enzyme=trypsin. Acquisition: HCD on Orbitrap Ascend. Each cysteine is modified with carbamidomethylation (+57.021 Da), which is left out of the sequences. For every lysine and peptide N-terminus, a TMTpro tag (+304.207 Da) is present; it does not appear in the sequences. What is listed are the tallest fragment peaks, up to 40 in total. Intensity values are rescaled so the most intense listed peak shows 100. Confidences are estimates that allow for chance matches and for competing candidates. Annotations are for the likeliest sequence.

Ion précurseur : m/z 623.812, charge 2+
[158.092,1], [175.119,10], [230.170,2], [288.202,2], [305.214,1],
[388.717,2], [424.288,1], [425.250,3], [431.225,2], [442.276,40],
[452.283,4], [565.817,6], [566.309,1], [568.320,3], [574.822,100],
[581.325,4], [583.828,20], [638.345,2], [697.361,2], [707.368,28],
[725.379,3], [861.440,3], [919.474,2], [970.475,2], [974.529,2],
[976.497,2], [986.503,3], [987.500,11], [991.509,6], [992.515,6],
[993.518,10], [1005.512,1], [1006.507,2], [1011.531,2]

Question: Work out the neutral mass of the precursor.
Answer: By the relation M = (m/z − 1.00728) × 2, M is 1245.609 Da.

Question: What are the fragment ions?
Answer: [(175.119, "y1+ +R"), (288.202, "y2+ +L"), (442.276, "y4+ +PG"), (452.283, "b1+ +F"), (581.325, "b2+ +E"), (638.345, "b3+ +G"), (158.092, "y1-NH3+"), (425.250, "y4-NH3+"), (568.320, "y6-H3PO4+"), (697.361, "y7-H3PO4+"), (707.368, "b4-H3PO4+"), (861.440, "b6-H3PO4+"), (974.529, "b7-H3PO4+"), (424.288, "a1+"), (574.822, "precursor-H3PO4++"), (305.214, "intact tag")]

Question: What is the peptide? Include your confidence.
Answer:
* FEGS[+79.9663]PGLR 0.99

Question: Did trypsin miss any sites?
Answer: No.

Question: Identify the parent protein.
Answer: Pre-mRNA cleavage complex 2 protein Pcf11 (PCF11, O94913), residues 848 to 855.

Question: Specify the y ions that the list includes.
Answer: y1, y2 and y4.